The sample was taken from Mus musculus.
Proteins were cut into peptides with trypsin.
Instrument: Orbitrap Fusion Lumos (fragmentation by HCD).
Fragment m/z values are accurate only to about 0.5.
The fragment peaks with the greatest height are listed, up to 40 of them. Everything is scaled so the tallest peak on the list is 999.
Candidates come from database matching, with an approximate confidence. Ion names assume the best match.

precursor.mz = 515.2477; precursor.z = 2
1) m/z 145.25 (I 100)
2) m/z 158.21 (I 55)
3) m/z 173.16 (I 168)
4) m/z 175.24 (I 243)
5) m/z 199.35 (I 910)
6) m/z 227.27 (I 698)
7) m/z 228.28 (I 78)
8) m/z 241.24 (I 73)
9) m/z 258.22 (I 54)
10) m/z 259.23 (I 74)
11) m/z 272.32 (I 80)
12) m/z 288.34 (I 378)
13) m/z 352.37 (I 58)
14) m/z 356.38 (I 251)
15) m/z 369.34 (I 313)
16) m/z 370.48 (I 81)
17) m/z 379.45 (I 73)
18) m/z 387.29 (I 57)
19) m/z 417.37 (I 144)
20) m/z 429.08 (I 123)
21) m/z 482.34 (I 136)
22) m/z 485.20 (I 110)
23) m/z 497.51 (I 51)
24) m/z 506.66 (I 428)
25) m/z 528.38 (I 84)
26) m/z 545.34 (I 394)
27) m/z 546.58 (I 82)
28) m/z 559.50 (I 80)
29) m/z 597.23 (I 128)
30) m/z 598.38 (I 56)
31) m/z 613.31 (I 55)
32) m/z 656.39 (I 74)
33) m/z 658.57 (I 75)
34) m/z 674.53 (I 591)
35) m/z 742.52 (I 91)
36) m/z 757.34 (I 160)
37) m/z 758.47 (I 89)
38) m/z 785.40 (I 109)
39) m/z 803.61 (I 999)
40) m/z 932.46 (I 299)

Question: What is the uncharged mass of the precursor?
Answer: Neutral mass = 2 × (m/z − 1.00728) = 1028.481 Da.

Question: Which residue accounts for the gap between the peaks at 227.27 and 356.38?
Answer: The separation is 129.11, consistent with glutamate (E) at residue mass 129.04.

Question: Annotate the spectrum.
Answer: 175.24 (y1); 288.34 (y2); 417.37 (y3); 545.34 (y4); 674.53 (y5); 803.61 (y6); 932.46 (y7); 227.27 (b2); 356.38 (b3); 485.20 (b4); 613.31 (b5); 742.52 (b6); 158.21 (y1-NH3); 528.38 (y4-NH3); 656.39 (y5-H2O); 199.35 (a2); 506.66 (prec-H2O²⁺)

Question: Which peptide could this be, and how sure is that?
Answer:
1) PEEEQELR [99%]

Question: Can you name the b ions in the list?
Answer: b2, b3, b4, b5 and b6.

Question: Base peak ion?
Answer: m/z 803.61 corresponds to y6, i.e. the last 6 residues (EEQELR), charge 1+.

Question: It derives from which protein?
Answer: Retinaldehyde-binding protein 1 (Rlbp1, Q9Z275), residues 12 to 19.